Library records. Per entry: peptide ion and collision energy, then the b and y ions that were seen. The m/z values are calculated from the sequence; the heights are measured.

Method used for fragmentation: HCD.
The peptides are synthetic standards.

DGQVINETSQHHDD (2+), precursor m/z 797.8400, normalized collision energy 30
173.06	10	b2
249.07	3	y2
301.11	100	b3
386.13	12	y3
400.18	58	b4
513.27	9	b5
523.19	17	y4
541.71	8	y9++
598.25	9	y10++
647.79	10	y11++
738.28	13	y6
740.33	9	y13++
756.35	6	b7
839.33	26	y7
968.37	18	y8
1082.41	60	y9
1195.50	51	y10
1294.57	15	y11

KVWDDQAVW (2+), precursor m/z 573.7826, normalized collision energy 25
205.10	72	y1
304.17	16	y2
386.68	4	b6++
414.25	2	b3
422.20	10	b7++
644.30	3	b5
772.36	12	b6
843.40	58	b7
942.47	100	b8

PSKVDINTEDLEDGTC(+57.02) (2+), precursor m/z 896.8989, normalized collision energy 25
179.05	100	y1
185.09	7	b2
280.10	41	y2
337.12	22	y3
452.14	26	y4
581.19	26	y5
694.27	15	y6
728.84	15	b13++
754.41	15	b7
807.88	44	b15++
855.46	15	b8
984.50	19	b9
1099.53	15	b10
1212.61	22	b11
1341.65	30	b12
1456.68	22	b13
1513.70	11	b14
1614.75	15	b15

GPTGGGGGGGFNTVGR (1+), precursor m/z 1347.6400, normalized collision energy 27
175.12	30	y1
232.14	21	y2
331.21	36	y3
432.26	51	y4
546.30	36	y5
655.28	16	b10
693.37	19	y6
750.39	23	y7
802.35	34	b11
807.41	25	y8
864.43	15	y9
916.39	32	b12
921.45	27	y10
978.48	31	y11
1017.44	15	b13
1035.50	23	y12
1092.52	42	y13
1116.51	47	b14
1173.53	40	b15
1193.57	100	y14
1290.62	18	y15